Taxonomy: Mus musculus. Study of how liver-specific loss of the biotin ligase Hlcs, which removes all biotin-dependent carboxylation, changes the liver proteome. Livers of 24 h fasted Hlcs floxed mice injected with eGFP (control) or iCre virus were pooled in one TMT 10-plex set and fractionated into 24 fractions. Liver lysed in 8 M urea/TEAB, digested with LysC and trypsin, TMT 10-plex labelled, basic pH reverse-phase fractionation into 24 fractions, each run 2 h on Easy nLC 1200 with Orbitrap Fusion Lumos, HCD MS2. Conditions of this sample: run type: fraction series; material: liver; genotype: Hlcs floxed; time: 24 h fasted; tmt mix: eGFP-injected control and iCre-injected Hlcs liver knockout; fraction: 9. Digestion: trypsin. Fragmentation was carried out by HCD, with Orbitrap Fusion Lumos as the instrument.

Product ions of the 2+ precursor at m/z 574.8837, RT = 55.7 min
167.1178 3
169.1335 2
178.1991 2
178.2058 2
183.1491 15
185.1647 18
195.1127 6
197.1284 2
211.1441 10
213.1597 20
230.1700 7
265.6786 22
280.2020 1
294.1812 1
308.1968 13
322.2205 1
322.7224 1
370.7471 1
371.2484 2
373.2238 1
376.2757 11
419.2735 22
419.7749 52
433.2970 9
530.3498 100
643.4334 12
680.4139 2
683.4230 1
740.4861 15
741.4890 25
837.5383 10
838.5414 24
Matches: {"IVVPPLPGK[+229.1629]": "confident"}
Monoisotopic mass: 1147.7532 Da | Bonds covered: 7 of 8 | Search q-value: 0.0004 | From protein: Sorting nexin-12 (Snx12, O70493) | Residues: 88-96 | Order taken from the database: I1-V2
Explained peaks:
mz,ion
167.1178,int(PP-CO)
169.1335,int(VP-CO)
183.1491,int(PL-CO)
185.1647,a2
195.1127,int(PP)
197.1284,int(VP)
211.1441,int(PL)
213.1597,b2
230.1700,tag ion
294.1812,int(VPP)
308.1968,int(PPL)
322.2205,y4²⁺
370.7471,y5²⁺
376.2757,y1
419.2735,y6²⁺
433.2970,y2
530.3498,y3
643.4334,y4
740.4861,y5
837.5383,y6